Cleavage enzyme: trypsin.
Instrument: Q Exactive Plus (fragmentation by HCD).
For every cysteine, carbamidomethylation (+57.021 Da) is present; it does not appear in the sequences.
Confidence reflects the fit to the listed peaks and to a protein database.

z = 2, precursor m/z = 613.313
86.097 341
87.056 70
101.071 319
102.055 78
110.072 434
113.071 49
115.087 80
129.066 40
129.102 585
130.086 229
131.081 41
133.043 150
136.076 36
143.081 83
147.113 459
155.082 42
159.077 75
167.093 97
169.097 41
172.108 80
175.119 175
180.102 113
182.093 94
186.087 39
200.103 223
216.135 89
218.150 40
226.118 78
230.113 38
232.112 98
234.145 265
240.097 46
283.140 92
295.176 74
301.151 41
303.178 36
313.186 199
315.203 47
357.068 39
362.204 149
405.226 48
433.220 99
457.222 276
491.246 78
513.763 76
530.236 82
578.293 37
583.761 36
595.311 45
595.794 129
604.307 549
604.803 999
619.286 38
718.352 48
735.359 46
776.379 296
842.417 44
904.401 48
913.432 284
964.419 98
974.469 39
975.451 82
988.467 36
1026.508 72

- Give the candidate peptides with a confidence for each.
  QALHGEVEGASK 99%

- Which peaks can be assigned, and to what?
  86.097 [L/I immonium], 101.071 [a1], 102.055 [E immonium], 110.072 [H immonium], 129.066 [internal GA], 129.102 [y1-H2O], 130.086 [y1-NH3], 131.081 [internal AS-CO], 147.113 [y1], 159.077 [internal AS], 172.108 [a2], 182.093 [b2-H2O], 200.103 [b2], 216.135 [y2-H2O], 234.145 [y2], 295.176 [b3-H2O], 313.186 [b3], 362.204 [y4], 433.220 [b4-NH3], 457.222 [y9++], 491.246 [y5], 513.763 [y10++], 604.307 [precursor-H2O++], 604.803 [precursor-NH3++], 619.286 [b6-NH3], 718.352 [b7-NH3], 776.379 [y8], 913.432 [y9], 974.469 [b10-H2O], 975.451 [b10-NH3]

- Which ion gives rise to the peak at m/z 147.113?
  The peak at m/z 147.113 is y1: the last residue (K), charge 1+.

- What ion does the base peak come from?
  m/z: 604.803 | Ion: precursor-NH3++ | Description: the whole peptide after loss of ammonia

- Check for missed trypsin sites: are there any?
  Zero missed sites.

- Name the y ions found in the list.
  y1, y2, y4, y5, y8, y9 and y10.